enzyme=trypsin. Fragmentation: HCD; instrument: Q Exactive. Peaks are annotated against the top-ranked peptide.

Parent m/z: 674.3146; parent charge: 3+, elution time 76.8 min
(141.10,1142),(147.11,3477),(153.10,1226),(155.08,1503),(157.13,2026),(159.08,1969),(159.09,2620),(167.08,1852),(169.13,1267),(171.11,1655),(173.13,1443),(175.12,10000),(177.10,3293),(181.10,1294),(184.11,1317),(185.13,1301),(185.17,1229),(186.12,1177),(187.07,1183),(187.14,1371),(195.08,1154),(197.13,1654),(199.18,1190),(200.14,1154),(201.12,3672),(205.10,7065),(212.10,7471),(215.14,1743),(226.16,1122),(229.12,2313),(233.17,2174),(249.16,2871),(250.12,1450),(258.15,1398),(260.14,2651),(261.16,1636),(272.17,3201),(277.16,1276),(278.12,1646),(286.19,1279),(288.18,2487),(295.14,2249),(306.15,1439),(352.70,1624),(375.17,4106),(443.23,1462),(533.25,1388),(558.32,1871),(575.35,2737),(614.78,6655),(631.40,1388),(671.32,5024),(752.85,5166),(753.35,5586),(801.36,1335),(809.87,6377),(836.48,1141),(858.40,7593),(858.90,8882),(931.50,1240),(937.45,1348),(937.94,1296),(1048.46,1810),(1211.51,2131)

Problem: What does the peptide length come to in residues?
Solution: Residue count: 16.

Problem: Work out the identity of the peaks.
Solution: 175.12 = y1 +R, 575.35 = y4 +PFR, 288.18 = y4 2+, 352.70 = y5 2+ +E, 533.25 = y8 2+ +CEE, 614.78 = y9 2+ +Y, 671.32 = y10 2+ +L, 752.85 = y11 2+ +Y, 809.87 = y12 2+ +N, 858.40 = y13 2+ +P, 205.10 = b2 +FG, 306.15 = b3 +T, 558.32 = y4-NH3, 1048.46 = y8-NH3, 1211.51 = y9-NH3, 801.36 = y12-NH3 2+, 177.10 = a2, 159.08 = int. GT, 184.11 = int. PN-CO, 212.10 = int. PN, 249.16 = int. YL-CO, 250.12 = int. NY-CO, 277.16 = int. YL, 278.12 = int. NY, 375.17 = int. PNY, 753.35 = y11 2+ isotope, 858.90 = y13 2+ isotope

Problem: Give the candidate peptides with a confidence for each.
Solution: FGTPNYLYCEEEPFRR
P(correct): 0.99
Alternative assignments: -